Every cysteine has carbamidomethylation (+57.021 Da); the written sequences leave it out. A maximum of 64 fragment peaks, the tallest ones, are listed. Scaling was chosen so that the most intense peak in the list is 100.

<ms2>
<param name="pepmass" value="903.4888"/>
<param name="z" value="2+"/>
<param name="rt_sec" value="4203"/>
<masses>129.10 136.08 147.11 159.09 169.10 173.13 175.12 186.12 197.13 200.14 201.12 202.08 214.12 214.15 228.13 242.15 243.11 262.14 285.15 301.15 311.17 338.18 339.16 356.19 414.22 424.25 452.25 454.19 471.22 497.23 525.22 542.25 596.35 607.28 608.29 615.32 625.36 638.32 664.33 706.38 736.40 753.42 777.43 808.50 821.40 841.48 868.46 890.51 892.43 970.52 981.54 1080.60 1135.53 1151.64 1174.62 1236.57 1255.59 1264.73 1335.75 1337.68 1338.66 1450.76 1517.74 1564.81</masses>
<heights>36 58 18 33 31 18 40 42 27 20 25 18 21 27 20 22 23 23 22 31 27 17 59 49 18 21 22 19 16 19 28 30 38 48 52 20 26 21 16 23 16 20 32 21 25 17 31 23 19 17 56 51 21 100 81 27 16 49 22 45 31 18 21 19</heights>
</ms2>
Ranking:
1. ADLGNALAVLDQHLLDK, probability 99%
Mods: none
Formula: C79H132N22O26
Calculated mass: 1804.9683 Da
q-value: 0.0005
Protein match: Elongation factor 1-gamma (PHATRDRAFT_26176, B7FUD3)
Residues: 125-141
Residues the ladder does not order: A1-N5, H13-L15
Peak labels: 147.11 -> y1+ | 262.14 -> y2+ | 625.36 -> y5+ | 753.42 -> y6+ | 868.46 -> y7+ | 981.54 -> y8+ | 1080.60 -> y9+ | 1151.64 -> y10+ | 1264.73 -> y11+ | 1335.75 -> y12+ | 471.22 -> b5+ | 542.25 -> b6+ | 129.10 -> y1-H2O+ | 736.40 -> y6-NH3+ | 339.16 -> b4-H2O+ | 454.19 -> b5-NH3+ | 525.22 -> b6-NH3+ | 638.32 -> b7-NH3+ | 243.11 -> int(GNA) | 285.15 -> int(LGN) | 356.19 -> int(LGNA)

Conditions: Organism of origin: Phaeodactylum tricornutum. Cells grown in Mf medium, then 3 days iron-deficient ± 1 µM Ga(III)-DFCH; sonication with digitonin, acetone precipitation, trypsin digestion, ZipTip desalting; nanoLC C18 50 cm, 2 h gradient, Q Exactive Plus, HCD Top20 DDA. Sample details: material: cells. Digestion was done with trypsin. What were the spectra measured on? Q Exactive Plus.